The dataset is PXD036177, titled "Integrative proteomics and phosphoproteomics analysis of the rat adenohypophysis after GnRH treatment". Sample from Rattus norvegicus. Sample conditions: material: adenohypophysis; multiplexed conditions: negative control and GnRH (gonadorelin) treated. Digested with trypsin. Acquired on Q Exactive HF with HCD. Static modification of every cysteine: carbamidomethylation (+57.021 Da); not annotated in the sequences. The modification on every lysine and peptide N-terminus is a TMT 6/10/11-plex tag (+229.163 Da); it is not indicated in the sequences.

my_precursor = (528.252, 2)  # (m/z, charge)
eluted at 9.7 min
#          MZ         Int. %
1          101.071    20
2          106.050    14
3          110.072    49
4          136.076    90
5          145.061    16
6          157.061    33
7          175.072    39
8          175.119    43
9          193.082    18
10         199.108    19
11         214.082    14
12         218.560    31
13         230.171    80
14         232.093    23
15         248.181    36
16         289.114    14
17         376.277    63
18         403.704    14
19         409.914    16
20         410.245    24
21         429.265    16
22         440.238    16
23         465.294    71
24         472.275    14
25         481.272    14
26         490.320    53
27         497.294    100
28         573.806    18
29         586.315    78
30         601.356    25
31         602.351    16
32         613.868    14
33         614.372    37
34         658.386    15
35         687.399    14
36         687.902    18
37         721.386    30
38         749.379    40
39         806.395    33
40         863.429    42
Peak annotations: 106.050: y1; 193.082: y2; 472.275: b2; 586.315: b4; 749.379: b5; 806.395: b6; 863.429: b7; 175.072: y2-18; 232.093: y3-18; 289.114: y4-18; 721.386: a5; 101.071: immonium Q; 136.076: immonium Y; 230.171: cleaved tag
Possible peptides:
1. NQGGYGGSS	99%
Modified residues: only the fixed ones; Molecular formula: C40[13C]4H67N12[15N]O17; Neutral mass: 1054.489 Da; Residues the ladder does not order: N1-Q2